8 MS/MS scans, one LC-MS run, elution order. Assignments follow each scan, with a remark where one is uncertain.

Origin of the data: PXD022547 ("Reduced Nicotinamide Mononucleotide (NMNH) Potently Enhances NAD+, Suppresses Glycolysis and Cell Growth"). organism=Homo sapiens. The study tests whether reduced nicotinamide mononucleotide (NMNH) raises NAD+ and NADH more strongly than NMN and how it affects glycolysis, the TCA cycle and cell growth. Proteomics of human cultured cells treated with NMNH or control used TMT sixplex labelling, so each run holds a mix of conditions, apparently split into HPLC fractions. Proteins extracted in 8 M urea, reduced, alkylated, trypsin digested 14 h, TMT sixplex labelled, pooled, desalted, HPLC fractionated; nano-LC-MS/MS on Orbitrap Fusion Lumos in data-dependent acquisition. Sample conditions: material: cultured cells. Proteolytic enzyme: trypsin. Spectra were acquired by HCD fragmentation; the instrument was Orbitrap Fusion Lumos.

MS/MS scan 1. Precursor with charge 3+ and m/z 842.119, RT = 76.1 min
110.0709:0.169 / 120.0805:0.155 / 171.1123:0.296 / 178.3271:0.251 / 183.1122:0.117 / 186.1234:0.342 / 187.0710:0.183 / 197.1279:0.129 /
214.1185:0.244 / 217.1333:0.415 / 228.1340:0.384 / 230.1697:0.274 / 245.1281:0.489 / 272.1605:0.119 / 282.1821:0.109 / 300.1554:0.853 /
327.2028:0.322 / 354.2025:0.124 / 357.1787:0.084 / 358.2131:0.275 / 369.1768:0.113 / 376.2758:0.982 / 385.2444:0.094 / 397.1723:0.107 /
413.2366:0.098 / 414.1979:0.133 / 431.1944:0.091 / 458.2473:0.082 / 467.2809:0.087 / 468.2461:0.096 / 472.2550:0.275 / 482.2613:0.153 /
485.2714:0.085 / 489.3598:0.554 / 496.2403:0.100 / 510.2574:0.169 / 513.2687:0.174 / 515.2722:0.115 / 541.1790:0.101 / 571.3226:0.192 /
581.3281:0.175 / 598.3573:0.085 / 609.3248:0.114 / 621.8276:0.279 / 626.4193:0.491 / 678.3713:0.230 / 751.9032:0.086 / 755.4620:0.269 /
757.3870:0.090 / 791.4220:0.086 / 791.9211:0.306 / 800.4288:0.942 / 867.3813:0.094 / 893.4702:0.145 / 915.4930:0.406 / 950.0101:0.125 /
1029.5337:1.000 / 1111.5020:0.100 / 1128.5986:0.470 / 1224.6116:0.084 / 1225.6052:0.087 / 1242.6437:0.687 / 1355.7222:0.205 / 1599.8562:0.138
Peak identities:
1029.5337  y6
376.2758  y1
800.4288  y11^2
300.1554  b3
1242.6437  y8
489.3598  y2
626.4193  y3
245.1281  int. PF
1128.5986  y7
217.1333  int. PF-28
915.4930  y5
228.1340  int. IN
186.1234  int. NV-28
327.2028  int. INV
791.9211  y11-17^2
171.1123  b2
621.8276  y8^2
358.2131  int. PFL
472.2550  int. PFLN
230.1697  intact tag
755.4620  y4
214.1185  int. NV
678.3713  y9^2
1355.7222  y9
571.3226  int. PFLNV
187.0710  int. GE
110.0709  imm(H)
510.2574  b5-17
120.0805  imm(F)
893.4702  y13^2
1599.8562  y11
414.1979  int. GEIN
950.0101  y14^2
272.1605  a3
515.2722  y6^2
609.3248  b6-17
541.1790  int. NC(+57.02)EH
413.2366  b4
385.2444  a4
431.1944  int. GEPF
1225.6052  y8-17
751.9032  y10^2
791.4220  y11-18^2
357.1787  int. EIN
458.2473  y5^2
Top hit: LGEINVIGEPFLNVNC(+57.02)EHIK(+229.16)
P(correct): 99%
Monoisotopic mass: 2523.3358 Da; Share of listed intensity explained: 86%; Order not fixed by the main ion series: L1-G2, N5-V6, G8-E9

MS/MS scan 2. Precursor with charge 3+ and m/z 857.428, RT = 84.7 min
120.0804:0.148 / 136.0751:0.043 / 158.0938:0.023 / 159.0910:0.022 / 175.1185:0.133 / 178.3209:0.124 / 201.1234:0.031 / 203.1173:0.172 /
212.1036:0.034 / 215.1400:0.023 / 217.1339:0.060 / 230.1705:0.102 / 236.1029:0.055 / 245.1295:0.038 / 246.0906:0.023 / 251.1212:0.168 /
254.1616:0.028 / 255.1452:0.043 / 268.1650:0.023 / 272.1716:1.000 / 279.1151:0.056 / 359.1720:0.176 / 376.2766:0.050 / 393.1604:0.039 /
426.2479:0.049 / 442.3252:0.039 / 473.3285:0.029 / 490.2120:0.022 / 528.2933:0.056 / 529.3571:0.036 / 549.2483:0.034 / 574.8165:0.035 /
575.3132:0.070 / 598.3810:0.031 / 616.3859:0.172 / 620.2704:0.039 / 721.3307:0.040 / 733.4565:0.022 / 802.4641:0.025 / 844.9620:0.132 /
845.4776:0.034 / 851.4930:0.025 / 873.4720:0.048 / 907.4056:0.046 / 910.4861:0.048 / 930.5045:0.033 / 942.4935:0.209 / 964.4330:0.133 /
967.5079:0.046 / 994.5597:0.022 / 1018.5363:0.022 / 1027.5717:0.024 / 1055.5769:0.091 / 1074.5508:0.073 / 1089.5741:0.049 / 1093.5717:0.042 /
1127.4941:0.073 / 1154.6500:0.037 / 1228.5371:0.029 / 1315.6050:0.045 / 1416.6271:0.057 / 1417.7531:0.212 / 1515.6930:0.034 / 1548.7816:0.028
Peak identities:
272.1716  y2
359.1720  int. NPF
251.1212  a2
120.0804  imm(F)
175.1185  y1
844.9620  y12^2
230.1705  intact tag
279.1151  b2
1089.5741  y16^2
910.4861  y13^2
967.5079  y14^2
255.1452  y2-17
136.0751  imm(Y)
393.1604  b3
254.1616  y2-18
158.0938  y1-17
490.2120  b4
Top hit: FMNPFNMPNLYQK(+229.16)LESDPR
P(correct): 90%
Monoisotopic mass: 2569.2660 Da; Share of listed intensity explained: 46%; Order not fixed by the main ion series: F1-M2, P8-D17

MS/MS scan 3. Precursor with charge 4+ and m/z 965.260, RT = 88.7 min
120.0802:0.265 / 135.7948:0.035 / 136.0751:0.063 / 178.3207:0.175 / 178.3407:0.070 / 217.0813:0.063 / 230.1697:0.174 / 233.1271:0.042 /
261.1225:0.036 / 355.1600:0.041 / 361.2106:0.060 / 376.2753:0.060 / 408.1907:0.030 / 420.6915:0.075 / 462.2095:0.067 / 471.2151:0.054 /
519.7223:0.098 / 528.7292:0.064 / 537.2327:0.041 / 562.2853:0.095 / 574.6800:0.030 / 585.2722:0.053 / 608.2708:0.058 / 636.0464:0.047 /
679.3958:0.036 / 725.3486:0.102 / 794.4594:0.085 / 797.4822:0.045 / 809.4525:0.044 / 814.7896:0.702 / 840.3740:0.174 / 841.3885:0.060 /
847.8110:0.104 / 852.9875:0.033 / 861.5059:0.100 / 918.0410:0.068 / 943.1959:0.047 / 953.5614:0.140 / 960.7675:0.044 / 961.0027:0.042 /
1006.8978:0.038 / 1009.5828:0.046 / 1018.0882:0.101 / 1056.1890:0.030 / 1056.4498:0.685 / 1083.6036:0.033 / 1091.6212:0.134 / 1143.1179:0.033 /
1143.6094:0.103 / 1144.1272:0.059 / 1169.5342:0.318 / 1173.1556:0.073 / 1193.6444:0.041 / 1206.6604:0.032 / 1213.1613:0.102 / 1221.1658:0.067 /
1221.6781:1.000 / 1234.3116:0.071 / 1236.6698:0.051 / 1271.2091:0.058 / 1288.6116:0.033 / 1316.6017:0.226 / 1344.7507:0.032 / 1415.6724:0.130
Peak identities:
1221.6781  y18^2
814.7896  y18^3
1056.4498  b7
1169.5342  b8
120.0802  imm(F)
1316.6017  b9
230.1697  intact tag
840.3740  b5
953.5614  y14^2
1091.6212  y16^2
1415.6724  b10
847.8110  y19^3
1213.1613  y18-17^2
725.3486  b4
1018.0882  y15^2
861.5059  y12^2
562.2853  b3
794.4594  y5
1173.1556  y17^2
918.0410  y13^2
217.0813  int. DT
136.0751  imm(Y)
376.2753  y1
361.2106  b1
1271.2091  y19^2
608.2708  int. PYFEA
636.0464  y14^3
1009.5828  y15-17^2
797.4822  y11^2
233.1271  int. PY-28
537.2327  int. PYFE
261.1225  int. PY
679.3958  y4-18
1288.6116  a9
852.9875  y12-17^2
1344.7507  y20^2
408.1907  int. PYF
Top hit: (+229.16)-MSNYDTDLFVPYFEAIQK(+229.16)GTGARPYTGK(+229.16) with an M+1 precursor
P(correct): 99%
Monoisotopic mass: 3856.0114 Da; Share of listed intensity explained: 78%; Order not fixed by the main ion series: S2-N3, T6-D7, K18-R23, P24-G27

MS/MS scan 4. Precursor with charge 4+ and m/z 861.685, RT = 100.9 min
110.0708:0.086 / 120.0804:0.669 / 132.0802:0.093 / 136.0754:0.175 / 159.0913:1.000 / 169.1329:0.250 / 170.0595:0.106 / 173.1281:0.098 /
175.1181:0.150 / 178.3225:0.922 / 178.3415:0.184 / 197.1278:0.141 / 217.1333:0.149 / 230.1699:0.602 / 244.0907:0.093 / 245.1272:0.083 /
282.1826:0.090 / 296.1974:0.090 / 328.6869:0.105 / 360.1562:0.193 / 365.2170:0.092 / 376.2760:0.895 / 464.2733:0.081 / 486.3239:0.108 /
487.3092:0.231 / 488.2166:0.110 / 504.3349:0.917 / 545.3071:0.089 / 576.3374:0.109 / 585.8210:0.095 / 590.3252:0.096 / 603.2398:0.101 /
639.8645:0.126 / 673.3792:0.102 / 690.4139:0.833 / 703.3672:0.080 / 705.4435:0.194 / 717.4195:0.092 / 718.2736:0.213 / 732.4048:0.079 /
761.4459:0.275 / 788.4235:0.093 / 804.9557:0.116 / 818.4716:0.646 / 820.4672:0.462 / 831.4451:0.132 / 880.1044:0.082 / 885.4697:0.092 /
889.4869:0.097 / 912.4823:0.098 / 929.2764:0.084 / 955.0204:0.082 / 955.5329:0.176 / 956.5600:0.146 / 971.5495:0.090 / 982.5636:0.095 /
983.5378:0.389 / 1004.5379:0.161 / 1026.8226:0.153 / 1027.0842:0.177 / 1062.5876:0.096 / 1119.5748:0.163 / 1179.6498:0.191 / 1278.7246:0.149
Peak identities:
159.0913  imm(W)
504.3349  y2
376.2760  y1
690.4139  y3
120.0804  imm(F)
818.4716  y5
230.1699  intact tag
820.4672  b5
983.5378  b6
761.4459  y4
169.1329  int. PV-28
487.3092  y2-17
705.4435  b4
360.1562  int. DPF
1179.6498  b8
136.0754  imm(Y)
1119.5748  y7
1004.5379  y6
217.1333  int. PF-28
1278.7246  b9
197.1278  int. PV
639.8645  b9^2
486.3239  y2-18
673.3792  y3-17
603.2398  int. PFDQD
590.3252  b8^2
1062.5876  b7-18
244.0907  int. DQ
296.1974  int. PVV
245.1272  int. PF
Top hit: SFIK(+229.16)DYPVVSIEDPFDQDDWGAWQK(+229.16)
P(correct): 99%
Monoisotopic mass: 3442.7127 Da; Share of listed intensity explained: 68%; Order not fixed by the main ion series: S1-K4, P7-V8, S10-D18

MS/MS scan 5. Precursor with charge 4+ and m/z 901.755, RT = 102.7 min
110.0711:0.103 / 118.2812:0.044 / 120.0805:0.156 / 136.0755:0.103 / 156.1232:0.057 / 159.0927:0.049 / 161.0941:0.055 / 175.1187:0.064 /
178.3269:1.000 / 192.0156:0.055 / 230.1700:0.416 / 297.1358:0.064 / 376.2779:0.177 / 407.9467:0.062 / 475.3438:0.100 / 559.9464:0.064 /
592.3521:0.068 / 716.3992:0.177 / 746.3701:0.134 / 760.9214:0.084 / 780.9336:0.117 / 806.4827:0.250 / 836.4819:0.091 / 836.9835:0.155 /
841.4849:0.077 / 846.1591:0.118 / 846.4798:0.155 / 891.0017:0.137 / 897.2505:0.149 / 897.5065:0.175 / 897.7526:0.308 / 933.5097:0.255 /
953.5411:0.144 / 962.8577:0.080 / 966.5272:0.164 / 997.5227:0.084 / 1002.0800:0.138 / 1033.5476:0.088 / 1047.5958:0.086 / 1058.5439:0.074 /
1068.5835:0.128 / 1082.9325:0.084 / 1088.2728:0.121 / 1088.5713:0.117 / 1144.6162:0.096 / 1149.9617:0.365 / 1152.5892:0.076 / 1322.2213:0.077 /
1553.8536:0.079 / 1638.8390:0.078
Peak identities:
230.1700  intact tag
897.7526  parent-17^4 M+1
933.5097  b18^3
806.4827  y5
376.2779  y1
716.3992  b9^2
897.5065  parent-17^4
966.5272  y12^2
120.0805  imm(F)
836.9835  b11^2
897.2505  parent-18^4
953.5411  y18^3
746.3701  b5
1068.5835  y7
846.1591  b16^3
836.4819  y10^2
592.3521  y3
Top hit: (+229.16)-LGAC(+57.02)N(+0.98)NTLK(+229.16)QLMEVFK(+229.16)FDTISEK(+229.16)
P(correct): 70%
Close rivals: other (30%)

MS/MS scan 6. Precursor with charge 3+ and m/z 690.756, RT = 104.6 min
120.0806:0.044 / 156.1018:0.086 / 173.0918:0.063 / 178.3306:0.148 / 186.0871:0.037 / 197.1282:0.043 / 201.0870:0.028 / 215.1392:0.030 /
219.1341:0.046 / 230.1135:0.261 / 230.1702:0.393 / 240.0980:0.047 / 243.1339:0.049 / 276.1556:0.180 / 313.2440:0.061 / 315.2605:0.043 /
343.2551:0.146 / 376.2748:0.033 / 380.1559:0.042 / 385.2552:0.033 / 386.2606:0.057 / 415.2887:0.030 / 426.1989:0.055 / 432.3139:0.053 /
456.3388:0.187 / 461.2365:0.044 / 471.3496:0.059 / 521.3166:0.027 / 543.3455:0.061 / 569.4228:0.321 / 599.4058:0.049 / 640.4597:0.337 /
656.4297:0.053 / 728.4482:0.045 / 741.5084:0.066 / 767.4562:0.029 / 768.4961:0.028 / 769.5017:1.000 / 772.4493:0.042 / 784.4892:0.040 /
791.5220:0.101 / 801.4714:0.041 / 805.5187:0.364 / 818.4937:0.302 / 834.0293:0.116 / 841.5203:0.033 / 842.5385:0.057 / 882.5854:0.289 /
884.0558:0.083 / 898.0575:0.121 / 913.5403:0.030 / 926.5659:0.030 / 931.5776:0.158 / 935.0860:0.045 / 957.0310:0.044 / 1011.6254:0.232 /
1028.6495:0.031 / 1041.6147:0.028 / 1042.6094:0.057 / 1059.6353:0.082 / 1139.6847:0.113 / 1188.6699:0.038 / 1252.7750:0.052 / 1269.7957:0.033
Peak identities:
769.5017  b5
230.1702  intact tag
640.4597  b4
569.4228  b3
818.4937  y5
882.5854  b6
1011.6254  b7
456.3388  b2
931.5776  y6
343.2551  b1
1139.6847  b8
1059.6353  y7
741.5084  a5
173.0918  int. AE-28
543.3455  y3-18
1042.6094  y7-17
1252.7750  b9
243.1339  int. EL
315.2605  a1
801.4714  y5-17
1188.6699  y8
186.0871  int. GQ
376.2748  y1
415.2887  y2-18
215.1392  int. EL-28
201.0870  int. AE
Top hit: (+229.16)-ILLAELEQLK(+72.02)GQGK(+229.16)
P(correct): 70%
Close rivals: other (30%)

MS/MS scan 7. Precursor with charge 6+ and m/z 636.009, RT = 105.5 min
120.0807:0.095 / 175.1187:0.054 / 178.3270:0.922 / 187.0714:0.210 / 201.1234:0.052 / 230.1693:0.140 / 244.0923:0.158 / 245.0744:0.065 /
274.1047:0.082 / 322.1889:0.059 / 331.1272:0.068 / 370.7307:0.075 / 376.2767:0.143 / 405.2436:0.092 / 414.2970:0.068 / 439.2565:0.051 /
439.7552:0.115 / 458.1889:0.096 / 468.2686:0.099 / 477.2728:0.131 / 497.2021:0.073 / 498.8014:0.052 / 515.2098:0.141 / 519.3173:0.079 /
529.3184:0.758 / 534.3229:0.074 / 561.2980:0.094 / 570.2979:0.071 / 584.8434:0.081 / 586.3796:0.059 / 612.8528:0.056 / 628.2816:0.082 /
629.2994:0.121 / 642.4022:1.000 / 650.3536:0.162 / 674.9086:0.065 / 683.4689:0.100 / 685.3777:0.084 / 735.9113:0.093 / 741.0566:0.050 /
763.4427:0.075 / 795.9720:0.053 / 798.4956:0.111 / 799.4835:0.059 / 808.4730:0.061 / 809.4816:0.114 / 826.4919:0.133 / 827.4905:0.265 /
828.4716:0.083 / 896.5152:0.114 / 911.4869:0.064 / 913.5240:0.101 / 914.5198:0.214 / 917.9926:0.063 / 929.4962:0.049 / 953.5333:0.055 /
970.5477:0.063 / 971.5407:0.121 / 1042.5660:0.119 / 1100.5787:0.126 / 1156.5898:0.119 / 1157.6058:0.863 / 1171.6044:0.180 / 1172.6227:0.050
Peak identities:
650.3536  b4
230.1693  intact tag
120.0807  imm(F)
561.2980  y29^6
735.9113  y14^2
685.3777  y13^2
584.8434  y11^2
519.3173  b3
763.4427  b5
534.3229  y10^2
674.9086  b8^2
917.9926  b12^2
175.1187  y1
795.9720  b10^2
498.8014  y9^2
Top hit: (+229.16)-AFAMIIDK(+229.16)LEEDISSSMTNSTAASRPPVTLR with an M+1 precursor
P(correct): 90%
Monoisotopic mass: 3809.0109 Da; Share of listed intensity explained: 14%; Order not fixed by the main ion series: A1-F2, I6-K8, L9-E10, E11-D12, I13-M17, N19-S20, A23-L30

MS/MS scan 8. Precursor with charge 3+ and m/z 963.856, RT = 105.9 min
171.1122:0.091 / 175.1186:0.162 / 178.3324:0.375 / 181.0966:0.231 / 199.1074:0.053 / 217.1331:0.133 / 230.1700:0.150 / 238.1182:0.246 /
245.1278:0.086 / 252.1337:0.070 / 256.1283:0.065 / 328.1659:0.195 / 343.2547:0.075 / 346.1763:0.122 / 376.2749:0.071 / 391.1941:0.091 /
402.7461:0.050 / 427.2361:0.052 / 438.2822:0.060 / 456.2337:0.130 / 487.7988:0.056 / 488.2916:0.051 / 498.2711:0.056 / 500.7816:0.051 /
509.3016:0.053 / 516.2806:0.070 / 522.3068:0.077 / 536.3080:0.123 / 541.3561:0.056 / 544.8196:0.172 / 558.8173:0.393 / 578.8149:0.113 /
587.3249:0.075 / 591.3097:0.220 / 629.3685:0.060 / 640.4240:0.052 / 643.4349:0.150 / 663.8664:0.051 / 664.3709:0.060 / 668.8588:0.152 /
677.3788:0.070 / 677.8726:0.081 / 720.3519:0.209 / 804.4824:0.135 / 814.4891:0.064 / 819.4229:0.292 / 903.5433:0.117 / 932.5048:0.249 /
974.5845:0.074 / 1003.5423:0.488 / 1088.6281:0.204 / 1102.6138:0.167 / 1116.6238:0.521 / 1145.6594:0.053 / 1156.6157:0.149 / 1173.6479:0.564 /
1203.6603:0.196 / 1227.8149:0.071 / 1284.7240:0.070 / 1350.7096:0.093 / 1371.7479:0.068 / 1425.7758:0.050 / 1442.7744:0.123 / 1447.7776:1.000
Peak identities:
1173.6479  b9
175.1186  y1
668.8588  b10^2
230.1700  intact tag
1156.6157  b9-17
903.5433  y5
578.8149  b9-17^2
587.3249  b9^2
Top hit: (+229.16)-SGENLVTSRYFLEMQEK(+229.16)LER with an M+2 precursor
P(correct): 35%
Close rivals: other (65%)